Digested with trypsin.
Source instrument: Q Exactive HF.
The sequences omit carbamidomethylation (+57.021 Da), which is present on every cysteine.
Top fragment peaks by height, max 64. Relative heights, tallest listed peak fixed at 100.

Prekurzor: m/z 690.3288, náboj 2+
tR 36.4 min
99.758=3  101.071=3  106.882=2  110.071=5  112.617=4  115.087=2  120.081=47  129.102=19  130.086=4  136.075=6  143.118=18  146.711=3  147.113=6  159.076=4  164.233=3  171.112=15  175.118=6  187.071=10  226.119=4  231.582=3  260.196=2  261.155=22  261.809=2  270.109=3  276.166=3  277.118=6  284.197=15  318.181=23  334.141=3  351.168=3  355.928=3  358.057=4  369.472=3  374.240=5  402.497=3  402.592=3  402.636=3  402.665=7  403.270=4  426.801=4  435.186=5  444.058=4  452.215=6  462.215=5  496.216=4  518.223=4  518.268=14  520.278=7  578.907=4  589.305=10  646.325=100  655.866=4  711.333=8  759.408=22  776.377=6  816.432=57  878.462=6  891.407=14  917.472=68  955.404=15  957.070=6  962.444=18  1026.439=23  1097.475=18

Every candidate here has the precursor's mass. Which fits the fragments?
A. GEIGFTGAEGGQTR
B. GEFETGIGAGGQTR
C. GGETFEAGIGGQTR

Option B. b and y ion matches: 4 for A, 10 for B and 4 for C.

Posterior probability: 99%
Ions assigned:
y1 175.118
y2 276.166
y5 518.268
y6 589.305
y7 646.325
y8 759.408
y9 816.432
y10 917.472
b2 187.071
b3 334.141
a2 159.076
int(EF) 277.118
int(FETG) 435.186
immonium Q 101.071
immonium F 120.081
Likely co-fragmented peptide: GILAADESTATM(ox)GK, charge 2, m/z 690.83; its peaks: y1 147.113, b2 171.112, b3 284.197, y3 351.168, y4 452.215, y7 711.333, y9 955.404, y10 1026.439, y11 1097.475